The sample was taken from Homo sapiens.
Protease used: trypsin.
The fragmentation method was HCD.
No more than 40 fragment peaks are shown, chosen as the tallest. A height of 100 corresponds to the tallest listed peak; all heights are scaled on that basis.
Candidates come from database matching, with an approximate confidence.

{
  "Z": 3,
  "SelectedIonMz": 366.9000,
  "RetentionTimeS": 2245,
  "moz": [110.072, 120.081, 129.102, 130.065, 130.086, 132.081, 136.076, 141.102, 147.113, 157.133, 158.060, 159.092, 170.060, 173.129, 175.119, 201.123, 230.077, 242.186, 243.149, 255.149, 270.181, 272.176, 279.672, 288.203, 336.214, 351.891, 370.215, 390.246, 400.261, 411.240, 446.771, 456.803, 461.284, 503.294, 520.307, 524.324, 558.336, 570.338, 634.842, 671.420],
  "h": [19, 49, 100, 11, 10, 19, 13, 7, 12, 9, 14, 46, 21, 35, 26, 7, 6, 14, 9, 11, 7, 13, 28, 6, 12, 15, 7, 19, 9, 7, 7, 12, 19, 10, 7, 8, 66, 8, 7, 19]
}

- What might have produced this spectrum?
  WLKLPASKR, strong

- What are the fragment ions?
  175.12 = y1 | 390.25 = y3 | 461.28 = y4 | 558.34 = y5 | 279.67 = y5++ | 671.42 = y6 | 336.21 = y6++ | 400.26 = y7++ | 456.80 = y8++ | 411.24 = b3-NH3 | 524.32 = b4-NH3 | 272.18 = a2 | 159.09 = imm W

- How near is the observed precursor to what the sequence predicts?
  That is an error of +6.6 ppm, since the calculated m/z is 366.8976.

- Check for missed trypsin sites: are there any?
  The missed-cleavage count is 2, with no cut after K3 and K8.

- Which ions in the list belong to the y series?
  y1, y3, y4, y5, y6, y7 and y8.

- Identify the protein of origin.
  Tether containing UBX domain for GLUT4 (ASPSCR1, Q9BZE9), residues 545 to 553.